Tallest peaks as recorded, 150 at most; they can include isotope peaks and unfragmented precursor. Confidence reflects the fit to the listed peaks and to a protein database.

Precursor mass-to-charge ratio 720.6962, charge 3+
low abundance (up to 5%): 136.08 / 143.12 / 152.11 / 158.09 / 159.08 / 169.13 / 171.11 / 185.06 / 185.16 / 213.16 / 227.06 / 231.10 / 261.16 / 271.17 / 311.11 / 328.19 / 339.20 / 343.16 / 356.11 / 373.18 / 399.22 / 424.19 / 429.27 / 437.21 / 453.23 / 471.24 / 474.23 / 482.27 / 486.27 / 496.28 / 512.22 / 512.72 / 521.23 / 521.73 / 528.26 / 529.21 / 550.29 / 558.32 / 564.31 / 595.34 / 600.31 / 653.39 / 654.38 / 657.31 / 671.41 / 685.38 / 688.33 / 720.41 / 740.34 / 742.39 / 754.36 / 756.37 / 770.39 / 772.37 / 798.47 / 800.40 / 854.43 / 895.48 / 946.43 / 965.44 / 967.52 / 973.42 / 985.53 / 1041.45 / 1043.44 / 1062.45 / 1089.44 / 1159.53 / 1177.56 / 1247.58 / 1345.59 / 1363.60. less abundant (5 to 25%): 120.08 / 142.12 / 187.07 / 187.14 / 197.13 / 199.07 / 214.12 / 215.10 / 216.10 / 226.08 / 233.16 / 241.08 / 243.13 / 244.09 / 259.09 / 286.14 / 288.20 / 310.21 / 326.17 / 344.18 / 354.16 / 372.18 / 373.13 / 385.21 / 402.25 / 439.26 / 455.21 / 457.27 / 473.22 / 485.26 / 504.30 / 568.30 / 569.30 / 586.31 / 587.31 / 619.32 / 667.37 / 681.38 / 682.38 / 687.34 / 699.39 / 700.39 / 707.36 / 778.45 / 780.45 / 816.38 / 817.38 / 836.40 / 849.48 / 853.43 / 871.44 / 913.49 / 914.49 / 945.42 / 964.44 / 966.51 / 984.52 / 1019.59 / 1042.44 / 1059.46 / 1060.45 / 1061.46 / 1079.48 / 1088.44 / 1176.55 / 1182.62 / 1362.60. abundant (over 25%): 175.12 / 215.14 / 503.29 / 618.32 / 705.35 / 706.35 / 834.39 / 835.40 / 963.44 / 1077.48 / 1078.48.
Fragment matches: 143.12 -> internal AV-28, 158.09 -> y1-17, 159.08 -> internal DA-28, 171.11 -> internal AV, 175.12 -> y1, 185.16 -> internal IV-28, 187.07 -> internal DA, 187.14 -> a2, 197.13 -> b2-18, 213.16 -> internal IV, 214.12 -> internal VN, 215.10 -> internal VD, 215.14 -> b2, 216.10 -> internal TN, 226.08 -> internal NE-18, 231.10 -> internal EE-28, 241.08 -> internal EE-18, 243.13 -> internal IE, 244.09 -> internal NE, 259.09 -> internal EE, 271.17 -> y2-17, 286.14 -> internal VDA, 288.20 -> y2, 310.21 -> b3-18, 326.17 -> internal TIE-18, 328.19 -> internal IVD, 343.16 -> internal VNE, 344.18 -> internal TIE, 354.16 -> internal IEE-18, 372.18 -> internal IEE, 373.13 -> internal NEE, 373.18 -> internal IEE M+1, 385.21 -> y3-17, 399.22 -> internal IVDA, 402.25 -> y3, 471.24 -> internal EEIV, 473.22 -> internal TIEE, 474.23 -> internal TIEE M+1, 485.26 -> internal IEEI, 503.29 -> y4, 504.30 -> y4 M+1, 568.30 -> b5-18, 569.30 -> b5-18 M+1, 586.31 -> b5, 587.31 -> b5 M+1, 600.31 -> y5-18, 618.32 -> y5, 619.32 -> y5 M+1, 681.38 -> b6-18, 682.38 -> b6-18 M+1, 687.34 -> y6-18, 688.33 -> y6-17, 699.39 -> b6, 700.39 -> b6 M+1, 705.35 -> y6, 706.35 -> y6 M+1, 707.36 -> y6 M+2, 780.45 -> b7-18, 816.38 -> y7-18, 817.38 -> y7-18 M+1, 834.39 -> y7, 835.40 -> y7 M+1, 836.40 -> y7 M+2, 895.48 -> b8-18, 913.49 -> b8, 914.49 -> b8 M+1, 945.42 -> y8-18, 946.43 -> y8-18 M+1, 963.44 -> y8, 964.44 -> y8 M+1, 965.44 -> y8 M+2, 966.51 -> b9-18, 967.52 -> b9-18 M+1, 984.52 -> b9, 985.53 -> b9 M+1, 1059.46 -> y9-18, 1060.45 -> y9-17, 1061.46 -> y9-17 M+1, 1062.45 -> y9-17 M+2, 1077.48 -> y9, 1078.48 -> y9 M+1, 1079.48 -> y9 M+2, 1159.53 -> y10-17, 1176.55 -> y10, 1177.56 -> y10 M+1, 1247.58 -> y11, 1345.59 -> y12-17, 1362.60 -> y12, 1363.60 -> y12 M+1
Possible sequences:
  LTIEEIVDAVNEESDTNLR (prob. 0.99)
Modified residues: none
Formula: C90H150N24O37
Explained intensity: 81%
Bonds covered: 15 of 18
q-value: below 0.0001
Order not shown by the fragments: L1-T2, I3-E5

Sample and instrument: The peptides come from proteins digested with trypsin. Acquisition details: instrument Q Exactive, fragmentation HCD.